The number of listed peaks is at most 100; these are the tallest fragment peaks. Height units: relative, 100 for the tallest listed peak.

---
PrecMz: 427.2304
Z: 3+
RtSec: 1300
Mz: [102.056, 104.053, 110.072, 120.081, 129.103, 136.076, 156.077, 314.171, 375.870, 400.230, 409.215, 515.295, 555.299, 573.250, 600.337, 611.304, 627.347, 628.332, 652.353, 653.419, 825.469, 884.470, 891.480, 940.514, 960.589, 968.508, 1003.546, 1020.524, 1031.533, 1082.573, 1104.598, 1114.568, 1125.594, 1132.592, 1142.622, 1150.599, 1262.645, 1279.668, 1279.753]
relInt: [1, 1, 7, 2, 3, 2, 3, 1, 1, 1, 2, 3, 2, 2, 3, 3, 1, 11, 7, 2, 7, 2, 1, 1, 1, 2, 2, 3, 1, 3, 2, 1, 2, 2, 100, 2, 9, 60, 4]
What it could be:
#1 RRWEPGSVRH - 90%
Mods: none; Calculated mass: 1278.6694 Da; Mass error: -0.0 ppm; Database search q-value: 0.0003; From protein: Tetratricopeptide repeat protein 14 (TTC14, Q96N46); Species: Homo sapiens; Precursor neutral mass: 1278.669 Da; Order not fixed by the main ion series: R1-E4, G6-V8
Peak annotations:
immonium E	102.056
immonium H	110.072
y1	156.077
y5	555.299
a4	600.337
b4-NH3	611.304
b4	628.332
y6	652.353
a8	940.514
b8	968.508

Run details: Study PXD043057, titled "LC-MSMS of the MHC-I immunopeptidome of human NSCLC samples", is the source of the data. Taxon: Homo sapiens. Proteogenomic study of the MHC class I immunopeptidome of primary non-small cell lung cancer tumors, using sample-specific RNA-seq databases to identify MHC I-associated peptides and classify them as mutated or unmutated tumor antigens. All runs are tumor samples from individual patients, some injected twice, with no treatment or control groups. Proteolytic digestion was not part of the sample preparation. Acquisition was done on orbitrap.